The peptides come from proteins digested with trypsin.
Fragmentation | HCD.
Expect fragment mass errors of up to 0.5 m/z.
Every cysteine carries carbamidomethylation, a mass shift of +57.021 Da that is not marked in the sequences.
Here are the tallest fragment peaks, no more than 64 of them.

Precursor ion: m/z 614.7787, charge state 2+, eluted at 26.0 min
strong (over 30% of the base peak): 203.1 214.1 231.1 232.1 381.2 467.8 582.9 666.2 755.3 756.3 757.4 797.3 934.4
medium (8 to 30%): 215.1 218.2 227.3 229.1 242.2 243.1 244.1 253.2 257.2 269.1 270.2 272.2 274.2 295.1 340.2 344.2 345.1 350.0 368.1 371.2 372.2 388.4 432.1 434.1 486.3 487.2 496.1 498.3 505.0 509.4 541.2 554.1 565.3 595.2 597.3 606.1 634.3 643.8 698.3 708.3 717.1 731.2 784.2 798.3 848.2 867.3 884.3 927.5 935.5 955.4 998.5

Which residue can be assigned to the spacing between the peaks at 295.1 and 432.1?
The two peaks differ by 137.0; this matches histidine (H), residue mass 137.1.

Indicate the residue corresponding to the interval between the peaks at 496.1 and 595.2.
The spacing of 99.1 matches valine (V), whose residue mass is 99.1.

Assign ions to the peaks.
218.2 -> y2+ | 381.2 -> y3+ | 496.1 -> y4+ | 595.2 -> y5+ | 666.2 -> y6+ | 797.3 -> y7+ | 934.4 -> y8+ | 467.8 -> y8++ | 541.2 -> y9++ | 295.1 -> b2+ | 432.1 -> b3+ | 634.3 -> b5+ | 848.2 -> b7+ | 798.3 -> y7+ 13C | 935.5 -> y8+ 13C

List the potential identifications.
FM(ox)HMAVDYAK 0.99

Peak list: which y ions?
y2, y3, y4, y5, y6, y7, y8 and y9.